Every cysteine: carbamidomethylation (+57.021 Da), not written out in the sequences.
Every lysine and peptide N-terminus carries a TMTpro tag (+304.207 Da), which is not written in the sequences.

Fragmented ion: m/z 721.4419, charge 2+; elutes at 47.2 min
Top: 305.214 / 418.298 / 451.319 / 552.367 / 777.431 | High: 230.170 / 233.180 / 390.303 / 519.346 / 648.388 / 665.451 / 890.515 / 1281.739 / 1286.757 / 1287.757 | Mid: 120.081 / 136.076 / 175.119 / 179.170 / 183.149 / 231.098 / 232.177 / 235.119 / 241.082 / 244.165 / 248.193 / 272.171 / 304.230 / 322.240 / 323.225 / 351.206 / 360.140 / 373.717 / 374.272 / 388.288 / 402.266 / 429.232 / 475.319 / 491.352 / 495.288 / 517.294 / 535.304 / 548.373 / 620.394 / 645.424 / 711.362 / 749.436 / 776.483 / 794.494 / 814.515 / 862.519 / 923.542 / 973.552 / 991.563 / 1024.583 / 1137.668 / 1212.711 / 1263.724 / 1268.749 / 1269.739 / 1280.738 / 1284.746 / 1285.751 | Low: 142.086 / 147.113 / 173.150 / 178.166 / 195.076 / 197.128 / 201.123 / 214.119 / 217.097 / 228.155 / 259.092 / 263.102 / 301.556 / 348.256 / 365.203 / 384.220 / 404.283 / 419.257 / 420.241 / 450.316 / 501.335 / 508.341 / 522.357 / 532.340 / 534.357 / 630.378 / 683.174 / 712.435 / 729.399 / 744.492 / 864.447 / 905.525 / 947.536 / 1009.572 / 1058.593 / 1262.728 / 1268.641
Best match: ITEELTK (confidence 65%) or TIEELTK (confidence 10%) or none of these (confidence 25%)
Precursor neutral mass: 1440.869 Da
What each peak is for the first candidate:
mz,ion
231.098,int(TE)
241.082,int(EE-H2O)
259.092,int(EE)
305.214,whole tag
360.140,int(TEE)
390.303,a1
418.298,b1
451.319,y1
491.352,a2
501.335,b2-H2O
519.346,b2
534.357,y2-H2O
552.367,y2
620.394,a3
630.378,b3-H2O
648.388,b3
665.451,y3
712.435,p-H2O^2
749.436,a4
776.483,y4-H2O
777.431,b4
794.494,y4
862.519,a5
890.515,b5
905.525,y5-H2O
923.542,y5
973.552,b6-H2O
991.563,b6
1024.583,y6

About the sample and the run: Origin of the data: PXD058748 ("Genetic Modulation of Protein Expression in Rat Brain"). Source species: Rattus norvegicus. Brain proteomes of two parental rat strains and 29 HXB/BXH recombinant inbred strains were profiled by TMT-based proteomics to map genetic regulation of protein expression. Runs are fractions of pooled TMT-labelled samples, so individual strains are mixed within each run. Conditions of this sample: material: whole brain. Proteolysis was carried out with trypsin. Instrument and fragmentation method: Orbitrap Fusion, HCD.